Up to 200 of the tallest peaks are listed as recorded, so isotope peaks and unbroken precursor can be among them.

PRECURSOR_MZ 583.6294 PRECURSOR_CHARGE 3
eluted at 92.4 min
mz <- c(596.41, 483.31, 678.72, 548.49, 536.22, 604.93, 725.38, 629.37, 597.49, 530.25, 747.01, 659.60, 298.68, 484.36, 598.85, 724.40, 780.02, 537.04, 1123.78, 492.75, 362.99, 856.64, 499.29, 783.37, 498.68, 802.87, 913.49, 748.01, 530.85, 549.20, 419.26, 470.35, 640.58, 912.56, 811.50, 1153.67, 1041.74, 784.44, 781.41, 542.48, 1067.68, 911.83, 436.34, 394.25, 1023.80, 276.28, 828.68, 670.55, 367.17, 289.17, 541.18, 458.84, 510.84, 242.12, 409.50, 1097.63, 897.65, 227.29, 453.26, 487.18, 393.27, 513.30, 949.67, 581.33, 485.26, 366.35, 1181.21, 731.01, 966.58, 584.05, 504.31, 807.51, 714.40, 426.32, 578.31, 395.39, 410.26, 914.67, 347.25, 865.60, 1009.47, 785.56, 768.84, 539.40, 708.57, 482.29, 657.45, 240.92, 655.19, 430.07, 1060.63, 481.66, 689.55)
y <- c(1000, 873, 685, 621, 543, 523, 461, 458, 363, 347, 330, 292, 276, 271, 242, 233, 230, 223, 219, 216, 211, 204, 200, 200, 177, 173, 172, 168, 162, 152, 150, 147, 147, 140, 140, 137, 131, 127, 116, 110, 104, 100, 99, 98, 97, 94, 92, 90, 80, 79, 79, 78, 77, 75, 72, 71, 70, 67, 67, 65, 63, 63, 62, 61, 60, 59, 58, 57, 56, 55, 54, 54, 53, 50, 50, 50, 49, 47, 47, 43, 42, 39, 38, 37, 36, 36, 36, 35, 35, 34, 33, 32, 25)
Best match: [+27.9949]-DLHFLEELQLGHNR (0.80)
Measured neutral mass: 1747.866 Da
Assigned peaks: y2 = 289.17, y5(2+) = 298.68, y6(2+) = 362.99, b3 = 394.25, y7(2+) = 419.26, y3 = 426.32, y4 = 483.31, y4 M+1 = 484.36, y12(3+) = 498.68, y13(3+) = 536.22, b4 = 541.18, y9(2+) = 548.49, y5 = 596.41, y5 M+1 = 597.49, y10(2+) = 604.93, y11(2+) = 678.72, y6 = 724.40, b12(2+) = 731.01, y12(2+) = 747.01, b6 = 783.37, b6 M+1 = 784.44, b7 = 912.56, y8 = 966.58, b9 = 1153.67

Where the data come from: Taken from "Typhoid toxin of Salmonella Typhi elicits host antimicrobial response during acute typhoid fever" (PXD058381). The biological material was derived from Homo sapiens. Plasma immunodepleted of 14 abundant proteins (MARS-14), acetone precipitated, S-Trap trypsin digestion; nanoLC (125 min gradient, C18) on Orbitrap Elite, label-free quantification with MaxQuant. Recorded for this sample: material: blood plasma, immunodepleted of 14 abundant proteins. The protease used was trypsin. Mass spectrometer: LTQ Orbitrap Elite. Fragmentation method: CID. Fragments were measured at unit resolution, so match them within 0.5 m/z.